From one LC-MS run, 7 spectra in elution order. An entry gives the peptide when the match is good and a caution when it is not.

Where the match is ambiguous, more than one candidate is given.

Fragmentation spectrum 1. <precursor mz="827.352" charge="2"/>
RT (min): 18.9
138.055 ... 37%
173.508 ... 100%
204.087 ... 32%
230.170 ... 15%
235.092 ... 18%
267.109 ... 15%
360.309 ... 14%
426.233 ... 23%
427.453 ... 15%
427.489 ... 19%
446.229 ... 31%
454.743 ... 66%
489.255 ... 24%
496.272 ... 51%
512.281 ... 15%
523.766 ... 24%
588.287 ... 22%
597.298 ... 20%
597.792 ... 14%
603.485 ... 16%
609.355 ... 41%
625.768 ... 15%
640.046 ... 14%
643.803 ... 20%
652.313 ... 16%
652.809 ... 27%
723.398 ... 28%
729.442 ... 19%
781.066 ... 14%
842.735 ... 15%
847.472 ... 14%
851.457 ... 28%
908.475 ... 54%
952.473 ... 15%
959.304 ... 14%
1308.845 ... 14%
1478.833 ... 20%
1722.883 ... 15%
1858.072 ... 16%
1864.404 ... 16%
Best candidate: (+229.16)-EHLNQGS(+79.97)SQETD
Confidence in the match: 60%
Other possibilities: (+229.16)-EHLNQGSS(+79.97)QETD, 40%
Protein match: Secretogranin-2 (SCG2, P13521); Residues: 549-560
Fragment annotation, assuming the first: 235.092: y2, 496.272: b2, 609.355: b3, 723.398: b4, 851.457: b5, 908.475: b6, 454.743: b6^2, 446.229: b6-17^2, 489.255: b7-98^2, 230.170: intact tag

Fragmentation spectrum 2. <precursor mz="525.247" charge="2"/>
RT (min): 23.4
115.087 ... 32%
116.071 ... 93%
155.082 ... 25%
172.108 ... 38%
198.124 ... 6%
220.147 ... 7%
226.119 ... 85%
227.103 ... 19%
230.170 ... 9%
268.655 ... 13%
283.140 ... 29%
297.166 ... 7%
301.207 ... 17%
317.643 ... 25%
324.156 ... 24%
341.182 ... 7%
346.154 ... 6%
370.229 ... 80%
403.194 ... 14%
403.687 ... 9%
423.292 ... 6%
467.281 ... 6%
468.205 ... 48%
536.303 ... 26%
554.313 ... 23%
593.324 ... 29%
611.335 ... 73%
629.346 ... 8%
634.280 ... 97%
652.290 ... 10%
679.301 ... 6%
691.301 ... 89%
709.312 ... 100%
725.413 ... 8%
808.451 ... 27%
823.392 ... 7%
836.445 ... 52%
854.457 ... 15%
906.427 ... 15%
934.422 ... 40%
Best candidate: (+229.16)-AS(+79.97)PSGPQP
Confidence in the match: 99%
Backbone bonds with an ion: 5 of 7; Protein match: Transforming growth factor-beta receptor type 3-like protein (TGFBR3L, H3BV60); Residues: 281-288; Residues whose order the peaks leave open: P3-S4, P6-Q7
Fragment annotation: 116.071: y1, 341.182: y3, 301.207: b1, 468.205: b2, 652.290: b4, 709.312: b5, 934.422: b7, 226.119: y2-18, 227.103: y2-17, 324.156: y3-17, 370.229: b2-98, 467.281: b3-98, 554.313: b4-98, 634.280: b4-18, 611.335: b5-98, 691.301: b5-18, 836.445: b7-98, 906.427: a7, 155.082: GP internal, 283.140: GPQ internal, 230.170: intact tag

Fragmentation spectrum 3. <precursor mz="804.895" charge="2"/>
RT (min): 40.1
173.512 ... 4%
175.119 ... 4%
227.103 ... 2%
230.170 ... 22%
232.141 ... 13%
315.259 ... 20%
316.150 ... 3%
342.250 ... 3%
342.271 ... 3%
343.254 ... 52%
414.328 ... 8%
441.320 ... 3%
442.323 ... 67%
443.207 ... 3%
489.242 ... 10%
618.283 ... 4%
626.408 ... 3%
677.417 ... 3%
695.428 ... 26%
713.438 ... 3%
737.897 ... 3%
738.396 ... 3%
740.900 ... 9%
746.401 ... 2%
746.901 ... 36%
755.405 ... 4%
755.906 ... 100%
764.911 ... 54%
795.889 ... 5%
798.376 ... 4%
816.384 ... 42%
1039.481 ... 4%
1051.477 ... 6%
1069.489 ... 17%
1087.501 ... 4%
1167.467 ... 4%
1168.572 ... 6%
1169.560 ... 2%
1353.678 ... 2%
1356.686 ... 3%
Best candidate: (+229.16)-IVPSS(+79.97)PTEQEGR
Confidence in the match: 98%
Backbone bonds with an ion: 8 of 11; Protein match: TP53-binding protein 1 (TP53BP1, Q12888); Residues: 376-387; Residues whose order the peaks leave open: P3-S4, P6-T7, Q9-E10
Fragment annotation: 175.119: y1, 232.141: y2, 489.242: y4, 618.283: y5, 816.384: y7, 1167.467: y10, 343.254: b1, 442.323: b2, 626.408: b4, 798.376: y7-18, 443.207: y8-98^2, 1069.489: y10-98, 695.428: b5-98, 315.259: a1, 414.328: a2, 755.906: prec-98^2, 795.889: prec-18^2, 230.170: intact tag

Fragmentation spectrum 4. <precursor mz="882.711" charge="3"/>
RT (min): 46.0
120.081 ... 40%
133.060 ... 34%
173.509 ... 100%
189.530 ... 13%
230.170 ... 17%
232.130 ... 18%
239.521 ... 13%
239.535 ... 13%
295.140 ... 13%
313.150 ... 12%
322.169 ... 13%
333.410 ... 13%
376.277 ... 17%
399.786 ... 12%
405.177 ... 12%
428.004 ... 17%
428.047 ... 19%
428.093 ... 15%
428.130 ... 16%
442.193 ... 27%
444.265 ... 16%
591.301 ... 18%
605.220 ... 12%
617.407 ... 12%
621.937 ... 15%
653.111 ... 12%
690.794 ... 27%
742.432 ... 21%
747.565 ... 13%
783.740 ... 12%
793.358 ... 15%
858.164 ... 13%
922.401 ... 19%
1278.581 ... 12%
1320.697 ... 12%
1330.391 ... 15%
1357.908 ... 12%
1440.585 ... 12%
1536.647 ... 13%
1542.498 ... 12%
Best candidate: (+229.16)-DVM(+15.99)SDETNNEETESPSQEFVN
Confidence in the match: 90%
Backbone bonds with an ion: 6 of 20; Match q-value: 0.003; Protein match: Microtubule-associated protein 1B (MAP1B, P46821); Residues: 1141-1161; Residues whose order the peaks leave open: D1-V2, S4-D5, T7-F19
Fragment annotation: 133.060: y1, 232.130: y2, 444.265: b2, 591.301: b3, 793.358: b5, 922.401: b6, 295.140: PSQ-18 internal, 313.150: PSQ internal, 405.177: QEF internal, 442.193: PSQE internal, 120.081: imm F, 230.170: intact tag

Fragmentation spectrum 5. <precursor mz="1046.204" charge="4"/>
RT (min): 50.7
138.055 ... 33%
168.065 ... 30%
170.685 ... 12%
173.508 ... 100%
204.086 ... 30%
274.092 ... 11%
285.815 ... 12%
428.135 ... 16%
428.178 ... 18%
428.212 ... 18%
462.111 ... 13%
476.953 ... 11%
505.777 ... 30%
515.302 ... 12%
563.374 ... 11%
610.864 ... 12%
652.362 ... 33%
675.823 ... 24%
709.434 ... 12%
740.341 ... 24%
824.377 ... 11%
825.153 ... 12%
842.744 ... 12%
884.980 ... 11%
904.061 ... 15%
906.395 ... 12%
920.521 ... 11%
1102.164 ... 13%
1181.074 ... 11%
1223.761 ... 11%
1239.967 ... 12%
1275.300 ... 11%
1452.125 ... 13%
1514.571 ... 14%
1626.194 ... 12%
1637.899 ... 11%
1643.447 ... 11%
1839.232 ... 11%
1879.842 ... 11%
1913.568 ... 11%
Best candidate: (+229.16)-DLGHPVEEEDELESGDQEDEDDESEDPGK(+229.16)DLDH
Confidence in the match: 60%
Fragment annotation: 505.777: y7^2, 515.302: b3, 652.362: b4, 675.823: b10^2, 740.341: b11^2, 906.395: y14-18^2

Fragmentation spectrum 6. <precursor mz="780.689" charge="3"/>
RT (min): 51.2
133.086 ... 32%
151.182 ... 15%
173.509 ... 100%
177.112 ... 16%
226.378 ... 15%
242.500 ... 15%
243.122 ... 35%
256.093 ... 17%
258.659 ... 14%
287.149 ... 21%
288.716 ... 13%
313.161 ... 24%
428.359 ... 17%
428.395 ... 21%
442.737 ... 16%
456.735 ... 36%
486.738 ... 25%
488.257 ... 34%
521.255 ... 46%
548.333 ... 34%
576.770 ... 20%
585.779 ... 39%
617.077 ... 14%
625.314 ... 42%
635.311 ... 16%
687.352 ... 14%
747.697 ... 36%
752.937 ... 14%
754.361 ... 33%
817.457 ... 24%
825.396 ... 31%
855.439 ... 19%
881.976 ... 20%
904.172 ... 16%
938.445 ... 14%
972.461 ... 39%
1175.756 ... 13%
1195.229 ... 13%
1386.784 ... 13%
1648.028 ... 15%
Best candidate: (+229.16)-VGDEGVS(+79.97)GEEVFAEHGGQAR isolated at M+1
Confidence in the match: 90%
Backbone bonds with an ion: 6 of 19; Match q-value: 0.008; Protein match: Sarcoplasmic reticulum histidine-rich calcium-binding protein (HRC, P23327); Residues: 113-132; Residues whose order the peaks leave open: V1-G5, V6-V11, G16-R20
Fragment annotation: 488.257: y5, 625.314: y6, 313.161: y6^2, 754.361: y7, 825.396: y8, 972.461: y9, 486.738: y9^2, 687.352: b5, 855.439: b7-98, 747.697: prec-98^3

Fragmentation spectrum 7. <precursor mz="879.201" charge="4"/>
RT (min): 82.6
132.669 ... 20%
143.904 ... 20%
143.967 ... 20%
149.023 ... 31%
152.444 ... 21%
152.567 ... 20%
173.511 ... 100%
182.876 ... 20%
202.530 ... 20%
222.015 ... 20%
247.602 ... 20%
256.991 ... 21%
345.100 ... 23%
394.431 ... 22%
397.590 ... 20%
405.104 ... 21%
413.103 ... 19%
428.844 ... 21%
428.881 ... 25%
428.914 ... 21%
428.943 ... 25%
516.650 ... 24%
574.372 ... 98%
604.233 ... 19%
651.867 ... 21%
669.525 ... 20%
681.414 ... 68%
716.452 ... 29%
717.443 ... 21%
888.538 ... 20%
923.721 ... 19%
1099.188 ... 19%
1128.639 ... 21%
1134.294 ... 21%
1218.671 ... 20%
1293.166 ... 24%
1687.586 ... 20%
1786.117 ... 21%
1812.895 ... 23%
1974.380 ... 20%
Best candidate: (+229.16)-GSPPLPAGPVPS(+79.97)QDITLSSEEEAEVAAPTK(+229.16) isolated at M+1
Confidence in the match: 15%
Other possibilities: (+229.16)-GSPPLPAGPVPSQDITLS(+79.97)SEEEAEVAAPTK(+229.16) isolated at M+1, 10%; (+229.16)-GSPPLPAGPVPSQDITLSS(+79.97)EEEAEVAAPTK(+229.16) isolated at M+1, 10%
Fragment annotation, assuming the first: 574.372: y3, 716.452: y5, 681.414: b5

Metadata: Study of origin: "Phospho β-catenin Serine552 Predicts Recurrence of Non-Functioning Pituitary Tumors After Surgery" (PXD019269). The material is from Homo sapiens. Sample conditions: material: pituitary tumour tissue; clinical group: non-functioning pituitary tumour; extract: TiO2 phosphopeptide enrichment; tmt channels: non-invasive/non-recurrent (126), invasive (127, 129), recurrent (130); fraction: bRPLC fraction 11. The sample was digested using trypsin. MS/MS on LTQ Orbitrap, fragmentation by HCD.